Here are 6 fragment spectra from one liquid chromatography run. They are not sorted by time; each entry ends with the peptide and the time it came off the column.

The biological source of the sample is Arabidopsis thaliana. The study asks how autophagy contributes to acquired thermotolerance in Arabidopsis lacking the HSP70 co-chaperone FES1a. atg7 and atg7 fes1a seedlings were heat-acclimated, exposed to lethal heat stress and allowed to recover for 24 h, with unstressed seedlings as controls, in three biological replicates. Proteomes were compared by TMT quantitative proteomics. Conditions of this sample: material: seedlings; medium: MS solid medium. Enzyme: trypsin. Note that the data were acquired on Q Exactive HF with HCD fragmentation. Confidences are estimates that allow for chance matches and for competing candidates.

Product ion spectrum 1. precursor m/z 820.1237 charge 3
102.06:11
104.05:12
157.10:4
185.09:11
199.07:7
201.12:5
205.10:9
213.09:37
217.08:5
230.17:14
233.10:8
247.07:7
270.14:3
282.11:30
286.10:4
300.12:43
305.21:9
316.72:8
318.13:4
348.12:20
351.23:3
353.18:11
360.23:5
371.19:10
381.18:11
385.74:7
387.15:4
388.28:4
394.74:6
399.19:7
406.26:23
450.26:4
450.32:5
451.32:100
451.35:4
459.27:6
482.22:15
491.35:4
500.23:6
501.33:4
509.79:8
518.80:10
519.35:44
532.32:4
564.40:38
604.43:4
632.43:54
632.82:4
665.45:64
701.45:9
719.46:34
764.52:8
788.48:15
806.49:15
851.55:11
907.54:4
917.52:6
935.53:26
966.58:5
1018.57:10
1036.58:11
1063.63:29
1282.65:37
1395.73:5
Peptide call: [TMTpro]-TILSSETMDIPDSVTIK[TMTpro] (99%)
Peak labels:
102.06:11 (immonium E)
104.05:12 (immonium M)
157.10:4 (?)
185.09:11 (internal PD-CO)
199.07:7 (internal SE-H2O)
201.12:5 (internal LS)
205.10:9 (internal TM-CO)
213.09:37 (internal PD)
217.08:5 (internal SE)
230.17:14 (?)
233.10:8 (internal TM)
247.07:7 (internal MD)
270.14:3 (?)
282.11:30 (internal PDS-H2O)
286.10:4 (?)
300.12:43 (internal PDS)
305.21:9 (tag ion)
316.72:8 (?)
318.13:4 (internal SET)
348.12:20 (internal TMD)
351.23:3 (?)
353.18:11 (?)
360.23:5 (?)
371.19:10 (?)
381.18:11 (?)
385.74:7 (?)
387.15:4 (?)
388.28:4 (?)
394.74:6 (?)
399.19:7 (internal PDSV)
406.26:23 (b(1))
450.26:4 (?)
450.32:5 (?)
451.32:100 (y(1))
451.35:4 (?)
459.27:6 (?)
482.22:15 (?)
491.35:4 (a(2))
500.23:6 (internal PDSVT)
501.33:4 (b(2)-H2O)
509.79:8 (?)
518.80:10 (?)
519.35:44 (b(2))
532.32:4 (y(7)++)
564.40:38 (y(2))
604.43:4 (a(3))
632.43:54 (b(3))
632.82:4 (?)
665.45:64 (y(3))
701.45:9 (b(4)-H2O)
719.46:34 (b(4))
764.52:8 (y(4))
788.48:15 (b(5)-H2O)
806.49:15 (b(5))
851.55:11 (y(5))
907.54:4 (a(6))
917.52:6 (b(6)-H2O)
935.53:26 (b(6))
966.58:5 (y(6))
1018.57:10 (b(7)-H2O)
1036.58:11 (b(7))
1063.63:29 (y(7))
1282.65:37 (b(9))
1395.73:5 (b(10))
Elution time: 76.0 minutes

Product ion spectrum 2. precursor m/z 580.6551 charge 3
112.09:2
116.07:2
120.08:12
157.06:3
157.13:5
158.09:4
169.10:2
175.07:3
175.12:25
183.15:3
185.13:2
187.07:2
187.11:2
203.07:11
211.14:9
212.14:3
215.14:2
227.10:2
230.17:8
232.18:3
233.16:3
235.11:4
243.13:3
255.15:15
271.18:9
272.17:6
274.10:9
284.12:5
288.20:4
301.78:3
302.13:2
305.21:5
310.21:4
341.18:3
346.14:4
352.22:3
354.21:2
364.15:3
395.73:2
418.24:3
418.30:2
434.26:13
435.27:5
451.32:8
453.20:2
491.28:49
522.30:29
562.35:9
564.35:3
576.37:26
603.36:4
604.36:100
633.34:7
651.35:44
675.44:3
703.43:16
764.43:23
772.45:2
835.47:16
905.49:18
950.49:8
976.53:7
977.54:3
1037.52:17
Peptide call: [TMTpro]-EGLVSDAIESFIR (99%)
Peak labels:
112.09:2 (immonium R-NH3)
116.07:2 (?)
120.08:12 (immonium F)
157.06:3 (?)
157.13:5 (internal AI-CO)
158.09:4 (y(1)-NH3)
169.10:2 (internal VS-H2O)
175.07:3 (internal SD-CO)
175.12:25 (y(1))
183.15:3 (?)
185.13:2 (internal AI)
187.07:2 (internal DA)
187.11:2 (internal VS)
203.07:11 (internal SD)
211.14:9 (?)
212.14:3 (?)
215.14:2 (internal IE-CO)
227.10:2 (?)
230.17:8 (?)
232.18:3 (?)
233.16:3 (?)
235.11:4 (internal SF)
243.13:3 (internal IE)
255.15:15 (?)
271.18:9 (y(2)-NH3)
272.17:6 (?)
274.10:9 (internal SDA)
284.12:5 (internal VSD-H2O)
288.20:4 (y(2))
301.78:3 (?)
302.13:2 (internal VSD)
305.21:5 (tag ion)
310.21:4 (?)
341.18:3 (?)
346.14:4 (internal ESF-H2O)
352.22:3 (?)
354.21:2 (?)
364.15:3 (internal ESF)
395.73:2 (?)
418.24:3 (?)
418.30:2 (?)
434.26:13 (b(1))
435.27:5 (y(3))
451.32:8 (?)
453.20:2 (?)
491.28:49 (b(2))
522.30:29 (y(4))
562.35:9 (?)
564.35:3 (?)
576.37:26 (a(3))
603.36:4 (?)
604.36:100 (b(3))
633.34:7 (y(5)-H2O)
651.35:44 (y(5))
675.44:3 (a(4))
703.43:16 (b(4))
764.43:23 (y(6))
772.45:2 (b(5)-H2O)
835.47:16 (y(7))
905.49:18 (b(6))
950.49:8 (y(8))
976.53:7 (b(7))
977.54:3 (?)
1037.52:17 (y(9))
Elution time: 80.2 minutes

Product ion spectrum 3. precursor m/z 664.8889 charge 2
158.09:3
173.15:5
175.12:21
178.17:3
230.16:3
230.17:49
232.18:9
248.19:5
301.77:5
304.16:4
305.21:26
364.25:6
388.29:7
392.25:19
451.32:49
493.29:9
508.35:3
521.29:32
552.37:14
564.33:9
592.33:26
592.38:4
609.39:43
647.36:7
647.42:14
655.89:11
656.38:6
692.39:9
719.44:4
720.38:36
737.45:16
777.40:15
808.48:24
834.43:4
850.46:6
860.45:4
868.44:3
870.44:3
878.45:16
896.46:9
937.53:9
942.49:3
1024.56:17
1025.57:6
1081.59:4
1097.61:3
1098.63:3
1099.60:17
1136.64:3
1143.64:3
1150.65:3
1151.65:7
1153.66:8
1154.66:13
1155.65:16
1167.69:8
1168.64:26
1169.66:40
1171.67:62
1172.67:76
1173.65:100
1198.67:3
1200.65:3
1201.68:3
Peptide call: [TMTpro]-SEAQGTK[TMTpro] (99%)
Peak labels:
158.09:3 (?)
173.15:5 (?)
175.12:21 (?)
178.17:3 (?)
230.16:3 (?)
230.17:49 (?)
232.18:9 (?)
248.19:5 (?)
301.77:5 (?)
304.16:4 (?)
305.21:26 (tag ion)
364.25:6 (a(1))
388.29:7 (?)
392.25:19 (b(1))
451.32:49 (y(1))
493.29:9 (a(2))
508.35:3 (?)
521.29:32 (b(2))
552.37:14 (y(2))
564.33:9 (a(3))
592.33:26 (b(3))
592.38:4 (?)
609.39:43 (y(3))
647.36:7 (?)
647.42:14 (?)
655.89:11 (precursor-H2O++)
656.38:6 (precursor-NH3++)
692.39:9 (a(4))
719.44:4 (y(4)-H2O)
720.38:36 (b(4))
737.45:16 (y(4))
777.40:15 (b(5))
808.48:24 (y(5))
834.43:4 (?)
850.46:6 (a(6))
860.45:4 (b(6)-H2O)
868.44:3 (?)
870.44:3 (?)
878.45:16 (b(6))
896.46:9 (?)
937.53:9 (y(6))
942.49:3 (?)
1024.56:17 (?)
1025.57:6 (?)
1081.59:4 (?)
1097.61:3 (?)
1098.63:3 (?)
1099.60:17 (?)
1136.64:3 (?)
1143.64:3 (?)
1150.65:3 (?)
1151.65:7 (?)
1153.66:8 (?)
1154.66:13 (?)
1155.65:16 (?)
1167.69:8 (?)
1168.64:26 (?)
1169.66:40 (?)
1171.67:62 (?)
1172.67:76 (?)
1173.65:100 (?)
1198.67:3 (?)
1200.65:3 (?)
1201.68:3 (?)
Elution time: 18.7 minutes

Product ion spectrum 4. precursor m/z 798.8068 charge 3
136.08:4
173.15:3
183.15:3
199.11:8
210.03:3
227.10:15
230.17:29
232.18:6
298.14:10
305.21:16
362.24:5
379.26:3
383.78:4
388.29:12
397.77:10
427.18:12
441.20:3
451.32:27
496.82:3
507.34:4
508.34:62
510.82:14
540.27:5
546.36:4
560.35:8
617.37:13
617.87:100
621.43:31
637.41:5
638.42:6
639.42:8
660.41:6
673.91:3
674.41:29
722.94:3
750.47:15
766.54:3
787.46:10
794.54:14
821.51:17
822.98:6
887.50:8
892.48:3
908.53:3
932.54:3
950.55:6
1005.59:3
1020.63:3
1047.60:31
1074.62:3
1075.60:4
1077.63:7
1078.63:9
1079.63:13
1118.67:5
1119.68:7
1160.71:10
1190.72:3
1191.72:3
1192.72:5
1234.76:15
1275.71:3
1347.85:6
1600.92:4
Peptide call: [TMTpro]-GK[TMTpro]PEVDLPEAEIGK[TMTpro] (99%)
Peak labels:
136.08:4 (?)
173.15:3 (?)
183.15:3 (?)
199.11:8 (internal PE-CO)
210.03:3 (?)
227.10:15 (internal PE)
230.17:29 (?)
232.18:6 (?)
298.14:10 (internal PEA)
305.21:16 (tag ion)
362.24:5 (b(1))
379.26:3 (?)
383.78:4 (?)
388.29:12 (?)
397.77:10 (b(2)++)
427.18:12 (internal PEAE)
441.20:3 (internal PEVD)
451.32:27 (y(1))
496.82:3 (?)
507.34:4 (?)
508.34:62 (y(2))
510.82:14 (b(4)++)
540.27:5 (internal PEAEI)
546.36:4 (?)
560.35:8 (b(5)++)
617.37:13 (?)
617.87:100 (b(6)++)
621.43:31 (y(3))
637.41:5 (?)
638.42:6 (?)
639.42:8 (?)
660.41:6 (?)
673.91:3 (?)
674.41:29 (b(7)++)
722.94:3 (b(8)++)
750.47:15 (y(4))
766.54:3 (a(2))
787.46:10 (b(9)++)
794.54:14 (b(2))
821.51:17 (y(5))
822.98:6 (b(10)++)
887.50:8 (b(11)++)
892.48:3 (?)
908.53:3 (?)
932.54:3 (y(6)-H2O)
950.55:6 (y(6))
1005.59:3 (?)
1020.63:3 (b(4))
1047.60:31 (y(7))
1074.62:3 (?)
1075.60:4 (?)
1077.63:7 (?)
1078.63:9 (?)
1079.63:13 (?)
1118.67:5 (?)
1119.68:7 (?)
1160.71:10 (?)
1190.72:3 (?)
1191.72:3 (?)
1192.72:5 (?)
1234.76:15 (?)
1275.71:3 (y(9))
1347.85:6 (?)
1600.92:4 (?)
Elution time: 60.7 minutes

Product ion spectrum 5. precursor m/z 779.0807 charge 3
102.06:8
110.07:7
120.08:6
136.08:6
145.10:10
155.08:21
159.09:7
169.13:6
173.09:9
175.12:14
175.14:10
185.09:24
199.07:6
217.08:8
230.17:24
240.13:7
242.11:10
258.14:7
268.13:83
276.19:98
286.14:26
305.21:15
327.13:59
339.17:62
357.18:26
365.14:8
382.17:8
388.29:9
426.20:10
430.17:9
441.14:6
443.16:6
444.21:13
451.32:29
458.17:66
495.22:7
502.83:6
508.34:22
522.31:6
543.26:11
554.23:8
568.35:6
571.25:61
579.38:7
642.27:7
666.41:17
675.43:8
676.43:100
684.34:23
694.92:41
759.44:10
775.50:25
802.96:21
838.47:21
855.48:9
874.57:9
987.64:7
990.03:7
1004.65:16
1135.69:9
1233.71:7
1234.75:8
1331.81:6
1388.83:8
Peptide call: [Acetyl]-AATASSEASEGPVMGLINK[TMTpro]R (99%)
Peak labels:
102.06:8 (immonium E)
110.07:7 (?)
120.08:6 (?)
136.08:6 (?)
145.10:10 (?)
155.08:21 (?)
159.09:7 (?)
169.13:6 (?)
173.09:9 (?)
175.12:14 (y(1))
175.14:10 (?)
185.09:24 (b(2))
199.07:6 (?)
217.08:8 (?)
230.17:24 (?)
240.13:7 (?)
242.11:10 (?)
258.14:7 (a(3))
268.13:83 (b(3)-H2O)
276.19:98 (?)
286.14:26 (b(3))
305.21:15 (tag ion)
327.13:59 (?)
339.17:62 (b(4)-H2O)
357.18:26 (b(4))
365.14:8 (?)
382.17:8 (?)
388.29:9 (?)
426.20:10 (b(5)-H2O)
430.17:9 (?)
441.14:6 (?)
443.16:6 (?)
444.21:13 (b(5))
451.32:29 (?)
458.17:66 (?)
495.22:7 (?)
502.83:6 (y(6)++)
508.34:22 (?)
522.31:6 (?)
543.26:11 (?)
554.23:8 (?)
568.35:6 (y(7)++)
571.25:61 (?)
579.38:7 (?)
642.27:7 (b(7)-H2O)
666.41:17 (y(9)++)
675.43:8 (?)
676.43:100 (?)
684.34:23 (?)
694.92:41 (y(10)++)
759.44:10 (y(11)++)
775.50:25 (?)
802.96:21 (y(12)++)
838.47:21 (y(13)++)
855.48:9 (?)
874.57:9 (?)
987.64:7 (?)
990.03:7 (y(16)++)
1004.65:16 (y(6))
1135.69:9 (y(7))
1233.71:7 (?)
1234.75:8 (y(8))
1331.81:6 (y(9))
1388.83:8 (y(10))
Elution time: 71.9 minutes

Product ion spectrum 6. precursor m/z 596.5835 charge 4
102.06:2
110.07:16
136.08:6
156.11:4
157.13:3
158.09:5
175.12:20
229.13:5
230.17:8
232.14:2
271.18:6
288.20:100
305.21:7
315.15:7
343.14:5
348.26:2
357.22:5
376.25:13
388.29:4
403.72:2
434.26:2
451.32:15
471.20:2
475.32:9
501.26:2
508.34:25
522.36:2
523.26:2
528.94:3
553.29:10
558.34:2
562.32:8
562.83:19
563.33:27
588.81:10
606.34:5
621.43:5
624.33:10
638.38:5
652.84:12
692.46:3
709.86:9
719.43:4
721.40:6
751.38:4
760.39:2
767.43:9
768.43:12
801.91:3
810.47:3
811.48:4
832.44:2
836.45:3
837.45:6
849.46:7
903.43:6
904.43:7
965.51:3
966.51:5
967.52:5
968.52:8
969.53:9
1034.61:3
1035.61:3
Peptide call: [TMTpro]-ERTDALDAAGNTTAAIGK[TMTpro] (99%)
Peak labels:
102.06:2 (immonium E)
110.07:16 (?)
136.08:6 (?)
156.11:4 (?)
157.13:3 (?)
158.09:5 (?)
175.12:20 (?)
229.13:5 (?)
230.17:8 (?)
232.14:2 (?)
271.18:6 (?)
288.20:100 (?)
305.21:7 (tag ion)
315.15:7 (?)
343.14:5 (?)
348.26:2 (?)
357.22:5 (?)
376.25:13 (?)
388.29:4 (?)
403.72:2 (b(4)++)
434.26:2 (b(1))
451.32:15 (y(1))
471.20:2 (?)
475.32:9 (?)
501.26:2 (?)
508.34:25 (y(2))
522.36:2 (?)
523.26:2 (?)
528.94:3 (?)
553.29:10 (b(7)++)
558.34:2 (?)
562.32:8 (?)
562.83:19 (?)
563.33:27 (?)
588.81:10 (b(8)++)
606.34:5 (?)
621.43:5 (y(3))
624.33:10 (b(9)++)
638.38:5 (?)
652.84:12 (b(10)++)
692.46:3 (y(4))
709.86:9 (b(11)++)
719.43:4 (?)
721.40:6 (?)
751.38:4 (b(12)-H2O++)
760.39:2 (b(12)++)
767.43:9 (?)
768.43:12 (?)
801.91:3 (b(13)-H2O++)
810.47:3 (?)
811.48:4 (?)
832.44:2 (?)
836.45:3 (?)
837.45:6 (?)
849.46:7 (?)
903.43:6 (?)
904.43:7 (?)
965.51:3 (?)
966.51:5 (?)
967.52:5 (?)
968.52:8 (?)
969.53:9 (?)
1034.61:3 (?)
1035.61:3 (?)
Elution time: 48.5 minutes